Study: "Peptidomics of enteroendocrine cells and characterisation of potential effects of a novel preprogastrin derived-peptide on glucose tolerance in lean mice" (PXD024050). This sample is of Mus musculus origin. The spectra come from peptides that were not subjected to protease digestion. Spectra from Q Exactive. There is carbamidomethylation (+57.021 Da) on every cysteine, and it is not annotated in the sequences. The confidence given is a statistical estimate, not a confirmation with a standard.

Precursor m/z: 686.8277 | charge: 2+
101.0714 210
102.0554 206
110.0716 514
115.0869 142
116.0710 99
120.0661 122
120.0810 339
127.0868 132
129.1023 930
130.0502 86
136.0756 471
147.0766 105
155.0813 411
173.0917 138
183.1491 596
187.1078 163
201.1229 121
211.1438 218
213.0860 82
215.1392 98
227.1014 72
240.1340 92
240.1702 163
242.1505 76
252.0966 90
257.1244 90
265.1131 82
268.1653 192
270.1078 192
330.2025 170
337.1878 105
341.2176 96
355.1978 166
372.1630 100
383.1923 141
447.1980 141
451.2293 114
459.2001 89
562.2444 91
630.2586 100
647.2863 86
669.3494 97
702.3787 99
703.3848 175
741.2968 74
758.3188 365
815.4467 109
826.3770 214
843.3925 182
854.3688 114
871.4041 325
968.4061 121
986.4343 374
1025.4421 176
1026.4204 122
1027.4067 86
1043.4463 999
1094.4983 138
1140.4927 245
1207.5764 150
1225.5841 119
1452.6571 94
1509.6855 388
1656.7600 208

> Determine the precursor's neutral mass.
A neutral mass of 1371.641 Da follows from (m/z − 1.00728) × 2.

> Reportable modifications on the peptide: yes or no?
No, none.

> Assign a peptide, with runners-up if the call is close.
FSHSGNQLDGPIT
ID confidence: near certain, 99%

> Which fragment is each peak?
  120.0661 y1
  330.2025 y3
  1225.5841 y12
  372.1630 b3
  459.2001 b4
  630.2586 b6
  758.3188 b7
  871.4041 b8
  986.4343 b9
  1043.4463 b10
  1140.4927 b11
  102.0554 y1-H2O
  215.1392 y2-H2O
  1207.5764 y12-H2O
  741.2968 b7-NH3
  854.3688 b8-NH3
  968.4061 b9-H2O
  1025.4421 b10-H2O
  1026.4204 b10-NH3
  562.2444 b11-NH3++
  268.1653 internal GPI
  270.1078 internal DGP
  383.1923 internal LDGP
  101.0714 Imm-Q
  110.0716 Imm-H
  120.0810 Imm-F

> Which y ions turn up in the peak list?
y1, y3 and y12.